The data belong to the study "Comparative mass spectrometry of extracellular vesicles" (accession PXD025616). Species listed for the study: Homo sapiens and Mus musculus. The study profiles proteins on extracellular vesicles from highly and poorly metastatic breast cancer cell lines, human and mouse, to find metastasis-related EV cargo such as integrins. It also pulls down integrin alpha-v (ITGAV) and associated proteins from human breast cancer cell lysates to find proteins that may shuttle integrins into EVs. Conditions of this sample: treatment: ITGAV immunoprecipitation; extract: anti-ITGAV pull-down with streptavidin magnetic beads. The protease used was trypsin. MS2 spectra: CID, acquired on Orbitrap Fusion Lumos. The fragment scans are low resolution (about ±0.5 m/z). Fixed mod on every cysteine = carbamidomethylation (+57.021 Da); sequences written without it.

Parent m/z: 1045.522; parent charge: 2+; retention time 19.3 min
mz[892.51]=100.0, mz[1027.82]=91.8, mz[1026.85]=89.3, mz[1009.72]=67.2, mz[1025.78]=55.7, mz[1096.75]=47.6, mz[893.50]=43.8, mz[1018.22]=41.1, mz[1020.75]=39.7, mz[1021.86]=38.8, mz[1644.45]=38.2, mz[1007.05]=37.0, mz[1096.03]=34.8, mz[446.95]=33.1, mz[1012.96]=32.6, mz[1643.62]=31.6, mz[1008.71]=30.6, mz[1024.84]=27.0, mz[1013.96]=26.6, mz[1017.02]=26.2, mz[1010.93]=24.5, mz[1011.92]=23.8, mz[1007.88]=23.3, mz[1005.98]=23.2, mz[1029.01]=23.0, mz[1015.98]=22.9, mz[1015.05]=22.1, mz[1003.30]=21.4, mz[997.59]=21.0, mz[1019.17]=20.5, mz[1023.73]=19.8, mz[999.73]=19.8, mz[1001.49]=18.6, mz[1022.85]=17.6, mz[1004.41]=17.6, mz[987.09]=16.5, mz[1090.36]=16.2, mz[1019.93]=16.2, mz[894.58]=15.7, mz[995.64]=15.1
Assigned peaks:
1025.78 → y11
1096.75 → y12
Plausible peptides: {"LRGDAAAGPGAGAGAGAAAEPEPR": 0.60}
Neutral mass: 2089.029 Da